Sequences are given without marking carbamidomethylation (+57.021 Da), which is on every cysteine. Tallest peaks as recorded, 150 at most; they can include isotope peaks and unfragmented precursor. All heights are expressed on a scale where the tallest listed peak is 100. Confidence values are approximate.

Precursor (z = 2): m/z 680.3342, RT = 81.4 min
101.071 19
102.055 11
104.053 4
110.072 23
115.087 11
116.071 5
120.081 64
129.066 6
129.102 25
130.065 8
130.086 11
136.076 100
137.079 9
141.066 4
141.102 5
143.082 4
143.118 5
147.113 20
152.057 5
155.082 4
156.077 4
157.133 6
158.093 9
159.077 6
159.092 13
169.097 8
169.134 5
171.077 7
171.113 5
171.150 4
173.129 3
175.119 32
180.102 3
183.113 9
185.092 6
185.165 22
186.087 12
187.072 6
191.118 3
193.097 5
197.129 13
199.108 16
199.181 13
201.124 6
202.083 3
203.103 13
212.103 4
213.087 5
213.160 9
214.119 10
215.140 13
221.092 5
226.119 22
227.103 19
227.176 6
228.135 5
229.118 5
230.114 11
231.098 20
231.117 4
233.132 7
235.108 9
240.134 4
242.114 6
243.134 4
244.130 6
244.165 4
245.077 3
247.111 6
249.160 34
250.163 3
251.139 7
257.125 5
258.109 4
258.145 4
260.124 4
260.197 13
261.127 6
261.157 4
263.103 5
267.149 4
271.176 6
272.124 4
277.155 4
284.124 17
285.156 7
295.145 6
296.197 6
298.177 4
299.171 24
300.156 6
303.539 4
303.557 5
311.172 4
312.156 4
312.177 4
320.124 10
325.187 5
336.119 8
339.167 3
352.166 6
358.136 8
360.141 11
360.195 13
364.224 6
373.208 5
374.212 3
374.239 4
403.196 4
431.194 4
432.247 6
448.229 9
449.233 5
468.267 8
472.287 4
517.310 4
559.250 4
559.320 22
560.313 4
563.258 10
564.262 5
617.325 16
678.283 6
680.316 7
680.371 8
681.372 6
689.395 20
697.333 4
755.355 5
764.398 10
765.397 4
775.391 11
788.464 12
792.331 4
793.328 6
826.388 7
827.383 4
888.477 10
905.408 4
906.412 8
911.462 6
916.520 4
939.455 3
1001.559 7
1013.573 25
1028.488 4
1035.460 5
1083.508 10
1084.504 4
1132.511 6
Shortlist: {"IYGDFFGQGDIK": 0.99}
Modified residues: none
Elemental formula: C64H90N14O19
Calculated monoisotopic mass: 1358.6507 Da
Source protein: Lipoate--protein ligase 2 (SAV0327, A0A0H3JX98)
Protein positions: 286-297
Observed mass: 1358.654 Da
Order not fixed by the main ion series: I1-Y2, G3-D4, G7-Q8, G9-D10
Identified fragments: 101.071 is imm. Q; 120.081 is imm. F; 129.102 is y1-H2O; 130.086 is y1-NH3; 136.076 is imm. Y; 137.079 is imm. Y M+1; 147.113 is y1; 249.160 is a2; 250.163 is a2 M+1; 260.197 is y2; 277.155 is b2; 320.124 is int(GDF); 336.119 is int(YGD); 352.166 is int(FFG); 358.136 is int(GQGD); 431.194 is b4-H2O; 432.247 is y4; 617.325 is y6; 764.398 is y7; 765.397 is y7 M+1; 911.462 is y8; 1083.508 is y10; 1084.504 is y10 M+1

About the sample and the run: Derived from Staphylococcus aureus. Sample conditions: strain: SA191REV (sequence type 239); material: cells; medium: LB. The protease here was trypsin. Measured on Q Exactive HF.